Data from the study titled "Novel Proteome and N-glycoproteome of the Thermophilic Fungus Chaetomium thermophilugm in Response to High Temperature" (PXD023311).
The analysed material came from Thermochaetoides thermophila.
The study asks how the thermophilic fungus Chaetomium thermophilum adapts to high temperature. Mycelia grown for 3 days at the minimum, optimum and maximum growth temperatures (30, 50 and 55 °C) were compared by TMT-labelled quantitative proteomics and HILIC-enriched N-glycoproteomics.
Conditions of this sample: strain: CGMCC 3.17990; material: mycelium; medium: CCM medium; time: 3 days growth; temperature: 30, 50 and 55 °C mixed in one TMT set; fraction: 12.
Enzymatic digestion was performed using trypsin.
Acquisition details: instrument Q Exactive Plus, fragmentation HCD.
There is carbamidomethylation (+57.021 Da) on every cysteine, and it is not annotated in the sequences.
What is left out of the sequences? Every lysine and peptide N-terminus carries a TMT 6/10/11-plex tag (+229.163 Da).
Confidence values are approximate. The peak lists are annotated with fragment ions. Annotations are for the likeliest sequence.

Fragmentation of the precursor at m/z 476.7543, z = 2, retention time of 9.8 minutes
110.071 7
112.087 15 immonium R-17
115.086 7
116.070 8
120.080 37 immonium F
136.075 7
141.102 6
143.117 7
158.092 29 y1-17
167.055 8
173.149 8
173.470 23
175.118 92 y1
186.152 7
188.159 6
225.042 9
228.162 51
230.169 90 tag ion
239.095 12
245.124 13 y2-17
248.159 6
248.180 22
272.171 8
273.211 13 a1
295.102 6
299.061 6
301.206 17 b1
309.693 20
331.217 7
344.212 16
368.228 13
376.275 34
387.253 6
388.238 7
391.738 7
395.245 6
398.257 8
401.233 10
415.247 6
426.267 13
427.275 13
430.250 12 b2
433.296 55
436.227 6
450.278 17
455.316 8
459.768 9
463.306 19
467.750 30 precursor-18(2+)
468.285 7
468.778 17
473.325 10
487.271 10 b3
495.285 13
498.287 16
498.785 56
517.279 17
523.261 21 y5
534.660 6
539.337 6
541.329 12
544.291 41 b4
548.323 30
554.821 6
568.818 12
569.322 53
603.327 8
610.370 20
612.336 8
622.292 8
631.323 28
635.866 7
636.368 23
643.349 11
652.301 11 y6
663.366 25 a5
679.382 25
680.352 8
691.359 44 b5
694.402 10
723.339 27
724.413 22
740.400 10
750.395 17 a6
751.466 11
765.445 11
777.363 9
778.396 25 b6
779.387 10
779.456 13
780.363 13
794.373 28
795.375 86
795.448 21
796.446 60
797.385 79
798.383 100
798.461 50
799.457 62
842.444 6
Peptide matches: {"AEGGFSR": "98%"}
PTMs: only the fixed ones
Calculated mass: 951.4977 Da
Mass error: -3.8 ppm
Backbone bonds with an ion: 6 of 6
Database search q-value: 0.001
Protein match: Uncharacterized protein (CTHT_0026900, G0S6U4)
Organism: Chaetomium thermophilum
Neutral mass: 951.494 Da
Residues whose order the peaks leave open: none